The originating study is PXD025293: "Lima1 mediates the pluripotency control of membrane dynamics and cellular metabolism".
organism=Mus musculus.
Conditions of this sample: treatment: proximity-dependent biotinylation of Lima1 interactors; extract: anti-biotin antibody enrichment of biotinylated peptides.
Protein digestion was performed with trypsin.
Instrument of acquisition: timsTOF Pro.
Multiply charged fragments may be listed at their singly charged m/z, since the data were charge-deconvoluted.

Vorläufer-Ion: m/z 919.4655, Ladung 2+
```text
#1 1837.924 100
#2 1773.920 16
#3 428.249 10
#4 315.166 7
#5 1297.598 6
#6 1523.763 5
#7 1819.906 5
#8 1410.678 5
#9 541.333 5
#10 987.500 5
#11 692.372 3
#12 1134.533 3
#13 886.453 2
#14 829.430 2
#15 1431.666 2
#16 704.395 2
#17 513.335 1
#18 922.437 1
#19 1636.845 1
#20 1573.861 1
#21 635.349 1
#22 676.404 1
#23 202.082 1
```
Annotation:
202.082 b(2)
315.166 b(3)
428.249 b(4)
513.335 a(5)
541.333 b(5)
635.349 y(6)
676.404 a(6)
692.372 y(7)
704.395 b(6)
829.430 y(8)
886.453 y(9)
987.500 y(10)
1134.533 y(11)
1297.598 y(12)
1410.678 y(13)
1431.666 b(14)
1523.763 y(14)
1636.845 y(15)
1837.924 precursor
Peptide: SNILIYM(ox)TGHGGNGFLK
Certainty: very strong, 99%
Modified residues: oxidation on M7 | Formula: C82H128N22O24S | Bond coverage: 11 of 16 | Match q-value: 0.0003 | Protein: GPI-anchor transamidase (Pigk, Q9CXY9) | Precursor neutral mass: 1836.916 Da